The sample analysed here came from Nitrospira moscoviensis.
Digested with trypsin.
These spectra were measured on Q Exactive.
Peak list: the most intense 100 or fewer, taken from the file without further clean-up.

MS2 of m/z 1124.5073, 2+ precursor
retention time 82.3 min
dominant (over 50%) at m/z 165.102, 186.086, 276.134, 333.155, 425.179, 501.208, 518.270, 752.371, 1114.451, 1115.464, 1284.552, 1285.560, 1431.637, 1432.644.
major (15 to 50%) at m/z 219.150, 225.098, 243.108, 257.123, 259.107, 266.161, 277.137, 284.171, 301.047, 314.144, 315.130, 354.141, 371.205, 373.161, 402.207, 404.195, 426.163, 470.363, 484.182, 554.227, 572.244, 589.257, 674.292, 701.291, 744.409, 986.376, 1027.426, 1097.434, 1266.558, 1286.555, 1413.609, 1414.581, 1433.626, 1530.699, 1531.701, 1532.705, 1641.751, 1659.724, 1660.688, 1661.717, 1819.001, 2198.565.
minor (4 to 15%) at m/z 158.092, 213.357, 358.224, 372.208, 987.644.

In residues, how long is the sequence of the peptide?
A total of 20 residues.

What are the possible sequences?
#1 FQGANAEVFGISC[+57.0215]DSFFSHK - very strong, 99%

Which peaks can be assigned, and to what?
y_2 +HK (284.171) | y_3 +S (371.205) | y_4 +F (518.270) | y_6 +SF (752.371) | y_8 +C[+57.0215]D (1027.426) | y_9 +S (1114.451) | y_11 +GI (1284.552) | y_12 +F (1431.637) | y_13 +V (1530.699) | y_14 +E (1659.724) | b_2 +FQ (276.134) | b_3 +G (333.155) | b_4 +A (404.195) | y_2-H2O (266.161) | y_9-NH3 (1097.434) | y_11-H2O (1266.558) | y_12-H2O (1413.609) | b_2-NH3 (259.107) | b_5-NH3 (501.208) | b_6-NH3 (572.244) | b_7-NH3 (701.291) | int(QG-CO) (158.092) | int(QG) (186.086) | int(SH) (225.098) | int(GAN) (243.108) | int(QGA) (257.123) | int(GANA) (314.144) | int(NAE) (315.130) | b_2 isotope (277.137) | y_3 isotope (372.208) | y_9 isotope (1115.464) | y_11 isotope (1285.560) | y_11 2nd isotope (1286.555) | y_12 isotope (1432.644) | y_13 isotope (1531.701) | y_13 2nd isotope (1532.705)

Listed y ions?
y2, y3, y4, y6, y8, y9, y11, y12, y13 and y14.

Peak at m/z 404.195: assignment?
Assignment for m/z 404.195: b_4, i.e. the first 4 residues (FQGA), charge 1+.

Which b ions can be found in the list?
b2, b3 and b4.